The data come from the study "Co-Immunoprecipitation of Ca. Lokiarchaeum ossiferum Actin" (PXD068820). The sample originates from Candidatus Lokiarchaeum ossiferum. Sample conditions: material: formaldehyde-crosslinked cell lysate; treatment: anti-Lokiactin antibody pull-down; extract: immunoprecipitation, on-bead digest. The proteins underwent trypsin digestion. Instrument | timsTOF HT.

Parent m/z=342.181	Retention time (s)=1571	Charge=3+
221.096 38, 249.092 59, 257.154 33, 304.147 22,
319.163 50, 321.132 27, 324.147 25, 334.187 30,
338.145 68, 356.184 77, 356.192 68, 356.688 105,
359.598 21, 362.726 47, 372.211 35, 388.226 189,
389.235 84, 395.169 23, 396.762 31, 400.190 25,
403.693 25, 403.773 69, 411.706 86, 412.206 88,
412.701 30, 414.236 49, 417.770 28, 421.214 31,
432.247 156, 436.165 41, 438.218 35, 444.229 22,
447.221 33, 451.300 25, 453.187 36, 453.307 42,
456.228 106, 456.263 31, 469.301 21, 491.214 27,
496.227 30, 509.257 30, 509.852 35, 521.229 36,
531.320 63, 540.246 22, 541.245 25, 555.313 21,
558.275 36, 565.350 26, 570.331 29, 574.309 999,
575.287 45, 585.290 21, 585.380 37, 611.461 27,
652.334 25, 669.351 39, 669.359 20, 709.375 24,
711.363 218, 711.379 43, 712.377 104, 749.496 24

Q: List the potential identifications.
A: LAEHWNVR (confident, 98%)

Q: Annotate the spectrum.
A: y4 (574.309), y5 (711.363), y3 (388.226), y7^2+ (456.228), y6-H2O^2+ isotope (412.206), y6-H2O^2+ (411.706), y5^2+ (356.184), internal-AEH (338.145), b5^2+ (319.163), internal-EHW (453.187), y7-H2O^2+ (447.221)